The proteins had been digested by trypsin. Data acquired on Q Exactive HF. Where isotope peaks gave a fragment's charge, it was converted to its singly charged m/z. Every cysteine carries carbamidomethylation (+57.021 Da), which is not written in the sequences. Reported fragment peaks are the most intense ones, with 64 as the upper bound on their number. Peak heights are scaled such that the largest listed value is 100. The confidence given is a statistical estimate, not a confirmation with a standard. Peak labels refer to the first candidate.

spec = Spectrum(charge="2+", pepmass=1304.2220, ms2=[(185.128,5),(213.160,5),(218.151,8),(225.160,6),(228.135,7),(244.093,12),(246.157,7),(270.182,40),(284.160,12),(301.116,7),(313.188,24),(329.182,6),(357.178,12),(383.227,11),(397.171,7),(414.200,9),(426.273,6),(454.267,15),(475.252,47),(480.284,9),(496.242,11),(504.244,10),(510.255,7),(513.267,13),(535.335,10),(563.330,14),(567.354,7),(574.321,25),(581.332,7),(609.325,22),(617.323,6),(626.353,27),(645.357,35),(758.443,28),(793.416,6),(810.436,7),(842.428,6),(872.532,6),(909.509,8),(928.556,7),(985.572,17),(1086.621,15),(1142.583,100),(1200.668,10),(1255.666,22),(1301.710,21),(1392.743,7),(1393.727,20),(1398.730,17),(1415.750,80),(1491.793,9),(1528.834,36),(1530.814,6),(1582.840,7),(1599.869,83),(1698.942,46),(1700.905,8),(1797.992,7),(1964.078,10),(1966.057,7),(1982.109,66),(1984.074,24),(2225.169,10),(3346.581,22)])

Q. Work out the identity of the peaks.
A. y2 +AK = 218.151, y5 +GAE = 475.252, y6 +V = 574.321, y7 +A = 645.357, y8 +L = 758.443, y10 +GI = 928.556, y11 +G = 985.572, y12 +T = 1086.621, y13 +N = 1200.668, y14 +T = 1301.710, y15 +N = 1415.750, y16 +I = 1528.834, y17 +A = 1599.869, y18 +V = 1698.942, y19 +V = 1797.992, y21 +PS = 1982.109, y23 +NE = 2225.169, b3 +GIV = 270.182, b6 +LNE = 626.353, b8 +PS = 810.436, b9 +V = 909.509, y3-H2O = 329.182, y15-NH3 = 1398.730, y17-NH3 = 1582.840, y21-H2O = 1964.078, b5-NH3 = 480.284, b6-NH3 = 609.325, b8-NH3 = 793.416, int(AI) = 185.128, int(IV) = 213.160, int(LN) = 228.135, int(NE) = 244.093, int(PSV) = 284.160, int(LNE) = 357.178, int(PSVV) = 383.227, int(PSVVA) = 454.267, int(PSVVAI) = 567.354

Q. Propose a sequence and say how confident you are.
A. GIVLNEPSVVAINTNTGGILAVGAEAK
Match confidence: secure

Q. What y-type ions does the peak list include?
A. y2, y5, y6, y7, y8, y10, y11, y12, y13, y14, y15, y16, y17, y18, y19, y21 and y23.

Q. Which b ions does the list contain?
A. b3, b6, b8 and b9.